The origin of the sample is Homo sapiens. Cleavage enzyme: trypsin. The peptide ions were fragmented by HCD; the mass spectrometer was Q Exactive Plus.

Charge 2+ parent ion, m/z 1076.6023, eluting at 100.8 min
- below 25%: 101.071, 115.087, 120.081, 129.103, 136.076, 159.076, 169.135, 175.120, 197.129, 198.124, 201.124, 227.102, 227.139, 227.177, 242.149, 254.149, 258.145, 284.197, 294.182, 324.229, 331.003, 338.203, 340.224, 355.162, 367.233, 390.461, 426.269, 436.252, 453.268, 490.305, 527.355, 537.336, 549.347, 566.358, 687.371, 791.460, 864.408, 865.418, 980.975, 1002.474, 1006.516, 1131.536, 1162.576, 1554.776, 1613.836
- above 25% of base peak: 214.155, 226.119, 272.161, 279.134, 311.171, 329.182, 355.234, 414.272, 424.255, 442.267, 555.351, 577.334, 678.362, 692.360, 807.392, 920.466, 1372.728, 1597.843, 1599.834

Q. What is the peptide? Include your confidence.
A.
1. SAILGLPQPLLELN(deam)DSPVFK 0.98

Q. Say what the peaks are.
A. 101.071 is imm Q, 120.081 is imm F, 129.103 is y1-H2O+, 159.076 is b2+, 169.135 is internal PV-CO, 197.129 is internal PV, 198.124 is internal PQ-CO, 226.119 is internal PQ, 227.177 is internal IL, 254.149 is b3-H2O+, 272.161 is b3+, 284.197 is internal ILG, 294.182 is y2+, 324.229 is internal PLL, 355.234 is internal AILG, 367.233 is b4-H2O+, 414.272 is a5+, 424.255 is b5-H2O+, 436.252 is internal LPQP, 442.267 is b5+, 453.268 is internal PLLE, 490.305 is y4+, 527.355 is a6+, 537.336 is b6-H2O+, 555.351 is b6+, 566.358 is internal PLLEL, 577.334 is y5+, 678.362 is y12-NH3++, 692.360 is y6+, 807.392 is y7+, 920.466 is y8+, 1372.728 is y12+, 1597.843 is y14+

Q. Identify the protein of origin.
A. Exportin-5 (XPO5, Q9HAV4), residues 811 to 830.

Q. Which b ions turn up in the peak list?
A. b2, b3, b5 and b6.

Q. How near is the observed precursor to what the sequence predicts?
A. Calculation gives m/z 1076.5986, hence an error of +3.4 ppm.